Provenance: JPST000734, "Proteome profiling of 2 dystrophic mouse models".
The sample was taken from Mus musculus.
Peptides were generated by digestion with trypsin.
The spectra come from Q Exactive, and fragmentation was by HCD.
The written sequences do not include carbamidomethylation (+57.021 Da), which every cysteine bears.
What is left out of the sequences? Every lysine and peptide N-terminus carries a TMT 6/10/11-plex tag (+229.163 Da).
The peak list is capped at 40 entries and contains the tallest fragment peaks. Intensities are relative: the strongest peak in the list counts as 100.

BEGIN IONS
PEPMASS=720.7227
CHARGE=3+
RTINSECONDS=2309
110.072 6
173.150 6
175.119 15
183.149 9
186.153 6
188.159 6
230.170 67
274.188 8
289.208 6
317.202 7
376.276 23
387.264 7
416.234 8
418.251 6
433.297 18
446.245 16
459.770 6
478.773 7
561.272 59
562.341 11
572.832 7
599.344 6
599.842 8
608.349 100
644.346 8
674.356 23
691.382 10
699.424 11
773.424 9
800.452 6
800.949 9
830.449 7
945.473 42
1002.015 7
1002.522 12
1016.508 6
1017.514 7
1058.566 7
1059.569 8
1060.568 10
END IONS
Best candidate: SEDIVGDAPLSREEGK, 99%
Mods: only the fixed ones | Elemental formula: C86[13C]8H156N22[15N]2O33 | Calculated mass: 2159.1476 Da | Precursor mass error: -0.6 ppm | Explained intensity: 75% | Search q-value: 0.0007 | Source protein: Isoform 3 of Titin (Ttn, A2ASS6-3) | Position in protein: 3693-3708 | Protein's organism: Mus musculus | Observed mass: 2159.146 Da
Annotation:
y1 376.276
y2 433.297
y3 562.341
y4 691.382
y8++ 572.832
y9++ 608.349
y13++ 800.452
b1 317.202
b2 446.245
b3 561.272
b4 674.356
b5 773.424
b6 830.449
b7 945.473
b8 1016.508
y9-H2O++ 599.344
a1 289.208
a2 418.251
whole tag 230.170
y9-H2O++ isotope 599.842
y13++ isotope 800.949
b8 isotope 1017.514